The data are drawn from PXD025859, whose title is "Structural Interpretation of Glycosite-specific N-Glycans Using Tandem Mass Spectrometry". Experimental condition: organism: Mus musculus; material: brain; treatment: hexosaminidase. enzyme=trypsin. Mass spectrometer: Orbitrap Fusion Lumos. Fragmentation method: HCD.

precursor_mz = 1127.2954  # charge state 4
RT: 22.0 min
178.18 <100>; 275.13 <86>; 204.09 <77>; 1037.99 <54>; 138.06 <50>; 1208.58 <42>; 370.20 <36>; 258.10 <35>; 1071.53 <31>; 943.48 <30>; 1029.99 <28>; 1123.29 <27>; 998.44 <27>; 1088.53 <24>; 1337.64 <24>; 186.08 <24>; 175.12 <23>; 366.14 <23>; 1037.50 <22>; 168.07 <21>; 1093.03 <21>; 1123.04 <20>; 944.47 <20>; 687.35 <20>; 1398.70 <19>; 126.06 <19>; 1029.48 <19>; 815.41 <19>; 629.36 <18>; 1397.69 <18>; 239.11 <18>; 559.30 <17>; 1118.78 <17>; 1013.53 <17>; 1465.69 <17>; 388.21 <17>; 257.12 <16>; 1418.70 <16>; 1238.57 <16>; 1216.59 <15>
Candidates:
  HHLLQQQQQQQ[Deamidated]HQQQQQQQPQQQQQQ[Deamidated]HQQQQQQQR - 10%
  HHLLQQQQQQ[Deamidated]QHQQQQQQQPQQQQQQ[Deamidated]HQQQQQQQR - 10%
  HHLLQQQQQQQHQQQ[Deamidated]QQQQPQQQQQQ[Deamidated]HQQQQQQQR - 10%
  HHLLQQQQQQQHQQQQQ[Deamidated]QQPQQQQQQ[Deamidated]HQQQQQQQR - 10%
The doubt is over which residue is modified.
Fragment ions (best match):
178.18 <100> "unknown"; 275.13 <86> "b2"; 204.09 <77> "unknown"; 1037.99 <54> "y16^2+"; 138.06 <50> "unknown"; 1208.58 <42> "y9"; 370.20 <36> "b3-H2O"; 258.10 <35> "unknown"; 1071.53 <31> "y8"; 943.48 <30> "y7"; 1029.99 <28> "y16-NH3^2+ iso1"; 1123.29 <27> "p-NH3^4+ iso1"; 998.44 <27> "unknown"; 1088.53 <24> "b17^2+"; 1337.64 <24> "y10"; 186.08 <24> "unknown"; 175.12 <23> "y1"; 366.14 <23> "unknown"; 1037.50 <22> "unknown"; 168.07 <21> "unknown"; 1093.03 <21> "y34^4+"; 1123.04 <20> "p-NH3^4+"; 944.47 <20> "unknown"; 687.35 <20> "y5"; 1398.70 <19> "b11"; 126.06 <19> "unknown"; 1029.48 <19> "y16-NH3^2+"; 815.41 <19> "y6"; 629.36 <18> "b5"; 1397.69 <18> "unknown"; 239.11 <18> "unknown"; 559.30 <17> "y4"; 1118.78 <17> "unknown"; 1013.53 <17> "b8"; 1465.69 <17> "y11"; 388.21 <17> "b3"; 257.12 <16> "int. QQ"; 1418.70 <16> "unknown"; 1238.57 <16> "unknown"; 1216.59 <15> "b19^2+"